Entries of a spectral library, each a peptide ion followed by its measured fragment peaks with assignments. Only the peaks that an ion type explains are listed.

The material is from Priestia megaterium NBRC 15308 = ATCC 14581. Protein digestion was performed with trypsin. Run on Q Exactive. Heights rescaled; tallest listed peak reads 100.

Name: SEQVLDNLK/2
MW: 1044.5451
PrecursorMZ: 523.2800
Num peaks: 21
84.045 50 immonium E-H2O
84.081 26 immonium K-NH3
86.097 51 immonium L/I
87.056 11 immonium N
101.071 74 immonium Q
102.055 10 immonium E
129.102 28 y1-H2O
130.086 19 y1-NH3
147.113 29 y1
189.087 100 a2
199.070 5 b2-H2O
217.082 49 b2
260.196 9 y2
343.163 14 internal-LDN
345.140 9 b3
357.213 5 y3-NH3
374.239 15 y3
489.266 26 y4
602.350 28 y5
701.418 5 y6
811.467 21 y7-H2O
Chance of being right: 0.99

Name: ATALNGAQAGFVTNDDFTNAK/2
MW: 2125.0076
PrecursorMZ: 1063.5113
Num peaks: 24
155.081 65 b2-H2O
172.071 14 internal-NG
198.088 17 internal-TN-H2O
216.098 14 internal-TN
226.118 100 b3-H2O
243.107 14 internal-NGA
244.129 20 b3
315.165 34 y3-NH3
332.192 24 y3
356.192 17 internal-ALNG
433.240 39 y4
454.229 22 b5-NH3
510.268 20 b6-H2O
511.253 34 b6-NH3
580.309 42 y5
582.283 11 b7-NH3
695.340 28 y6
810.366 16 y7
924.406 23 y8
1025.452 80 y9
1124.520 37 y10
1328.605 40 y12
1399.640 18 y13
1510.685 12 y14-NH3
Chance of being right: 0.99

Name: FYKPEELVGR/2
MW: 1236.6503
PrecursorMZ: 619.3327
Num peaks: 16
86.097 37 immonium L/I
112.087 8 immonium R-NH3
120.081 40 immonium F
136.075 60 immonium Y
158.092 18 y1-NH3
175.118 29 y1
232.140 8 y2
283.144 32 a2
356.147 9 internal-PEE
422.202 4 b3-NH3
444.291 19 y4
455.751 5 y8-NH3++
469.230 5 internal-PEEL
573.332 14 y5
702.372 8 y6
799.429 100 y7
Chance of being right: 0.99

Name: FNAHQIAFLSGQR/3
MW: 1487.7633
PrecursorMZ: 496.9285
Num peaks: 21
110.072 10 immonium H
112.087 4 immonium R-NH3
120.081 100 immonium F
157.133 5 internal-IA-CO
158.092 11 y1-NH3
175.119 39 y1
183.112 5 internal-LS-H2O
185.128 4 internal-IA
186.087 4 internal-NA
201.123 6 internal-LS
209.103 5 internal-AH
233.164 6 internal-FL-CO
261.158 5 internal-FL
266.124 7 internal-HQ
286.146 5 y2-NH3
360.199 14 y3
447.231 52 y4
560.315 18 y5
598.270 6 b5
707.381 12 y6
782.391 4 b7
Chance of being right: 0.99

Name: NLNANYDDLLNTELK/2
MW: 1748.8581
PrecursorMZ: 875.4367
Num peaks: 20
129.102 17 y1-H2O
130.086 16 y1-NH3
136.076 29 immonium Y
147.112 28 y1
186.087 34 internal-NA
200.139 100 a2
210.124 13 b2-H2O
211.108 52 b2-NH3
216.098 19 internal-NT
228.134 89 b2
260.196 34 y2
325.151 25 b3-NH3
342.175 18 b3
413.216 14 b4
490.284 14 y4
604.330 39 y5
717.412 23 y6
945.529 26 y8
1060.555 22 y9
1223.615 9 y10
Chance of being right: 0.99

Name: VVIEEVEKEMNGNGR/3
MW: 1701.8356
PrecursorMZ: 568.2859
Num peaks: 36
158.092 5 y1-NH3
171.149 100 a2
175.119 15 y1
185.165 8 internal-VI-CO
199.144 41 b2
201.123 15 internal-EV-CO
211.108 6 internal-EV-H2O
213.159 6 internal-VI
215.139 36 internal-IE-CO
229.118 17 internal-EV
232.141 7 y2
240.134 24 internal-EK-H2O
241.082 10 internal-EE-H2O
243.134 34 internal-IE
258.145 8 internal-EK
259.092 18 internal-EE
340.151 10 internal-EEV-H2O
346.186 5 y3
358.161 6 internal-EEV
372.177 18 internal-IEE
403.203 20 y4
471.245 5 internal-VIEE
500.223 11 y5-NH3
508.732 7 y9-H2O++
517.247 28 y5
631.263 4 y6-NH3
648.288 53 y6
759.317 8 y7-H2O
777.330 63 y7
905.426 59 y8
1016.456 11 y9-H2O
1034.465 32 y9
1133.530 16 y10
1244.561 10 y11-H2O
1373.614 11 y12-H2O
1504.710 10 y13
Chance of being right: 0.99